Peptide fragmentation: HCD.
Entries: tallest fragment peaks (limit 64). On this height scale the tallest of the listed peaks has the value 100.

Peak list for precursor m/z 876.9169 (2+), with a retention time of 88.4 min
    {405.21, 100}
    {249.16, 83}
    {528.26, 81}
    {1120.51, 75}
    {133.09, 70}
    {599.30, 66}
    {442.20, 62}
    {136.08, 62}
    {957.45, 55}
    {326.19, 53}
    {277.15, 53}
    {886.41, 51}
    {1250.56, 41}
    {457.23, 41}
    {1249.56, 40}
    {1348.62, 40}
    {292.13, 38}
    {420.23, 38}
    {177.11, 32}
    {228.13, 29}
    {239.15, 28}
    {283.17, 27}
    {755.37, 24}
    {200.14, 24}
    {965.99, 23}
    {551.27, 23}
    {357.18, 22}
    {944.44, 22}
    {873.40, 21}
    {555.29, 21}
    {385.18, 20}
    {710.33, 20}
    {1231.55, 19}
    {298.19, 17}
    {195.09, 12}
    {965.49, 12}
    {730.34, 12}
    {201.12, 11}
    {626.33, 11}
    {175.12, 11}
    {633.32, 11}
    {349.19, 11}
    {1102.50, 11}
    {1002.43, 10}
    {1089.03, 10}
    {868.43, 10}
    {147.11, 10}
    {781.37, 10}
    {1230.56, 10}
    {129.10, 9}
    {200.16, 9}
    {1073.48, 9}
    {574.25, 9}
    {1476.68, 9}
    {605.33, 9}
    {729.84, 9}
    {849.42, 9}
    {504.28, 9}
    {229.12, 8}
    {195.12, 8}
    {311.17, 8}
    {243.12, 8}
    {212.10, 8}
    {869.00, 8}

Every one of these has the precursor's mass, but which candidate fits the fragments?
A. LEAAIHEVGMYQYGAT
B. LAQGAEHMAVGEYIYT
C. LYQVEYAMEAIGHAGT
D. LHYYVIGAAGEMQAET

Candidate C, LYQVEYAMEAIGHAGT. Matched b and y ions by option: 0 for A, 0 for B, 15 for C and 0 for D.

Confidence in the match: almost certain, 99%
Annotated peaks:
136.08: imm. Y
195.09: int. GH
200.14: int. QV-CO
201.12: int. VE-CO
228.13: int. QV
229.12: int. VE
249.16: a2
277.15: b2
292.13: int. YQ
357.18: int. QVE
385.18: y4
405.21: b3
442.20: y5
504.28: b4
555.29: y6
605.33: a5
626.33: y7
633.32: b5
729.84: y14-H2O²⁺
730.34: y14-H2O²⁺ isotope
755.37: y8
849.42: b7-H2O
886.41: y9
957.45: y10
1102.50: y11-H2O
1120.51: y11
1231.55: y12-H2O
1249.56: y12
1250.56: y12 isotope
1348.62: y13
1476.68: y14